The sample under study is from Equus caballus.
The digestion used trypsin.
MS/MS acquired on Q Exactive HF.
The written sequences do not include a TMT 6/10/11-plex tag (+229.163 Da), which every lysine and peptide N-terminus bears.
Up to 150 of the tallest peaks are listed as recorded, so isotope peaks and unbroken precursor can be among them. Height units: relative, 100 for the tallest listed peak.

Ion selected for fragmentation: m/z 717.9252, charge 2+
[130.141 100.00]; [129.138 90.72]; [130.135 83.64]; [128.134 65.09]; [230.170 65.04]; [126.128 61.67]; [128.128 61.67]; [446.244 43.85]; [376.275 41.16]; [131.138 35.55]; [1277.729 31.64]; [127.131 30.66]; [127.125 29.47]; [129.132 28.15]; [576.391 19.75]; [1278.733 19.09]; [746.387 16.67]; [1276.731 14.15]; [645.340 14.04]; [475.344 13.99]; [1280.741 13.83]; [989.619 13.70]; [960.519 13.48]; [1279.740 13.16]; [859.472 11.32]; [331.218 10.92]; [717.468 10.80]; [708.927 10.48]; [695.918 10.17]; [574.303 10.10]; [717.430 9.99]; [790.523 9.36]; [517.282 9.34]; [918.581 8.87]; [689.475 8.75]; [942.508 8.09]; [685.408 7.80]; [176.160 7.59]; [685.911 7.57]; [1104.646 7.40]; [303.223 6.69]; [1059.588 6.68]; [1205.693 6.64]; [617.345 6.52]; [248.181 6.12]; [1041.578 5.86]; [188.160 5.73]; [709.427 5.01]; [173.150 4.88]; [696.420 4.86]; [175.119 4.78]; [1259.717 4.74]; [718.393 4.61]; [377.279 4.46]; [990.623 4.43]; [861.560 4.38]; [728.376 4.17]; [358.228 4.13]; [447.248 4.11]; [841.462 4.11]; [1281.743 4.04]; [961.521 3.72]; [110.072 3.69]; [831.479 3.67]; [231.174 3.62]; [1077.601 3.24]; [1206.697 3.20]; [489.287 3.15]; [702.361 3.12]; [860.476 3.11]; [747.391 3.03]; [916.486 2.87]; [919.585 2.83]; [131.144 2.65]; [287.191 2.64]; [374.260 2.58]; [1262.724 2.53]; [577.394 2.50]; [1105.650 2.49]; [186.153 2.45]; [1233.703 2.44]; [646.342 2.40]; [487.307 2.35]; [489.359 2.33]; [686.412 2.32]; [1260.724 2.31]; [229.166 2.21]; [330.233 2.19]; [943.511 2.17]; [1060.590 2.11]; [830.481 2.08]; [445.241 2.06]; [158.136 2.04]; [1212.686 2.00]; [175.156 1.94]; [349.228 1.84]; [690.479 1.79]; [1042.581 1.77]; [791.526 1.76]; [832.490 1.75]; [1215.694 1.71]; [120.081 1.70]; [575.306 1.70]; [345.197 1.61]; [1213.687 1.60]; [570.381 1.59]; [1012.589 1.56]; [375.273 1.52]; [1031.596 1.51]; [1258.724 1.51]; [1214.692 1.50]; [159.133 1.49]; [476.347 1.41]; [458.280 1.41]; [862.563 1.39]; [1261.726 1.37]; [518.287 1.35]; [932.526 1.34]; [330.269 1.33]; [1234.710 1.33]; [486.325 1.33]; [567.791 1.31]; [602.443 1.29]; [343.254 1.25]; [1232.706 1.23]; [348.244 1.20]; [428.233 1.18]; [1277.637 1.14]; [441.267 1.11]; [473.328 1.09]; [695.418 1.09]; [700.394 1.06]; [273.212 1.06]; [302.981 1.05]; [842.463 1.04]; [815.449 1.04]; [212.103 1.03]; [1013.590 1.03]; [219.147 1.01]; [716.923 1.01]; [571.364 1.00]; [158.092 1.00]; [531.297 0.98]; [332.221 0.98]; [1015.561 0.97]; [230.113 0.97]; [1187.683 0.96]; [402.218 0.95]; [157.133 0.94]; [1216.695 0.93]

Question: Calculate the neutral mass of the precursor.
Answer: 1433.836 Da [(m/z − 1.00728) × 2].

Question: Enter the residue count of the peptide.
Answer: 10 residues in total.

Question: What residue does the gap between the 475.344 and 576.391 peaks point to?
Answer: The interval measures 101.047 and matches threonine (T), residue mass 101.048.

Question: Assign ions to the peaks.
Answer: 376.275 -> y1 +K; 475.344 -> y2 +V; 576.391 -> y3 +T; 689.475 -> y4 +L; 790.523 -> y5 +T; 861.560 -> y6 +A; 918.581 -> y7 +G; 989.619 -> y8 +A; 1104.646 -> y9 +D; 331.218 -> b1 +T; 446.244 -> b2 +D; 517.282 -> b3 +A; 574.303 -> b4 +G; 645.340 -> b5 +A; 746.387 -> b6 +T; 859.472 -> b7 +L; 960.519 -> b8 +T; 1059.588 -> b9 +V; 428.233 -> b2-H2O; 728.376 -> b6-H2O; 841.462 -> b7-H2O; 942.508 -> b8-H2O; 1041.578 -> b9-H2O; 303.223 -> a1; 489.287 -> a3; 617.345 -> a5; 718.393 -> a6; 831.479 -> a7; 932.526 -> a8; 1031.596 -> a9; 708.927 -> p-H2O++; 212.103 -> int(GAT-H2O); 230.113 -> int(GAT); 230.170 -> tag ion; 126.128 -> reporter; 127.125 -> reporter; 127.131 -> reporter; 128.128 -> reporter; 128.134 -> reporter; 129.132 -> reporter; 129.138 -> reporter; 130.135 -> reporter; 130.141 -> reporter; 131.138 -> reporter; 131.144 -> reporter; 231.174 -> tag ion isotope; 332.221 -> b1 isotope; 377.279 -> y1 isotope; 447.248 -> b2 isotope; 476.347 -> y2 isotope; 518.287 -> b3 isotope; 575.306 -> b4 isotope; 577.394 -> y3 isotope; 646.342 -> b5 isotope; 690.479 -> y4 isotope; 709.427 -> p-H2O++ isotope; 747.391 -> b6 isotope; 791.526 -> y5 isotope; 842.463 -> b7-H2O isotope; 860.476 -> b7 isotope; 862.563 -> y6 isotope; 919.585 -> y7 isotope; 943.511 -> b8-H2O isotope; 961.521 -> b8 isotope; 990.623 -> y8 isotope; 1042.581 -> b9-H2O isotope; 1060.590 -> b9 isotope; 1105.650 -> y9 isotope

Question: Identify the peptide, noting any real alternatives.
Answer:
1) TDAGATLTVK, 99%

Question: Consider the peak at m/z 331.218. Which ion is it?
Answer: The m/z 331.218 peak is b1, meaning the first residue (T), charge 1+.

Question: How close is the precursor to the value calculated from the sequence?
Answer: We calculate m/z 717.9320, so the error is -9.5 ppm.

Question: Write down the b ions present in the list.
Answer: b1, b2, b3, b4, b5, b6, b7, b8 and b9.

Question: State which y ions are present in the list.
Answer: y1, y2, y3, y4, y5, y6, y7, y8 and y9.